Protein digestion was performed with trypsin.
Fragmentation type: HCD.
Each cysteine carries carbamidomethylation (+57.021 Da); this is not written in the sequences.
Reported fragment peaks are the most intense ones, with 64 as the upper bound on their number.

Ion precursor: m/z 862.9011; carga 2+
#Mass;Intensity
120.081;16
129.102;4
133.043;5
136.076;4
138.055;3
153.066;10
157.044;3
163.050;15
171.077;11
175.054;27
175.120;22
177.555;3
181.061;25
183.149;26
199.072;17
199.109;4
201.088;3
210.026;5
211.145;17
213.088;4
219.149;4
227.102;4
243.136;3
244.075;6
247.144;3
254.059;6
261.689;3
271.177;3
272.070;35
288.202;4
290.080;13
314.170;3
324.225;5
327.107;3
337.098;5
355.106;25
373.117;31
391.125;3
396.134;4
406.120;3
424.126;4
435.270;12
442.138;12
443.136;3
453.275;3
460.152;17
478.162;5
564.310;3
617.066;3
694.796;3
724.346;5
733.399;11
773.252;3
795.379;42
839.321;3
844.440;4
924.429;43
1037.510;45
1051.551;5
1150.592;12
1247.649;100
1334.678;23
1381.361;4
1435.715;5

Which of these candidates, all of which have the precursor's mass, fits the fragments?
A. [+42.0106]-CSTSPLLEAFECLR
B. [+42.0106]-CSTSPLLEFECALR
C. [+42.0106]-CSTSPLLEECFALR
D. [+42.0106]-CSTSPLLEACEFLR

Select D ([+42.0106]-CSTSPLLEACEFLR).

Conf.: confident, 99%
Ion assignments: 120.081: Imm-F, 133.043: Imm-C(cam), 175.054: a1, 175.120: y1, 183.149: int(PL-CO), 201.088: int(EA), 211.145: int(PL), 243.136: int(LE), 271.177: y2-NH3, 272.070: b2-H2O, 288.202: y2, 290.080: b2, 314.170: int(LEA), 324.225: int(PLL), 373.117: b3-H2O, 391.125: b3, 435.270: y3, 460.152: b4-H2O, 478.162: b4, 564.310: y4, 724.346: y5, 795.379: y6, 924.429: y7, 1037.510: y8, 1150.592: y9, 1247.649: y10, 1334.678: y11, 1435.715: y12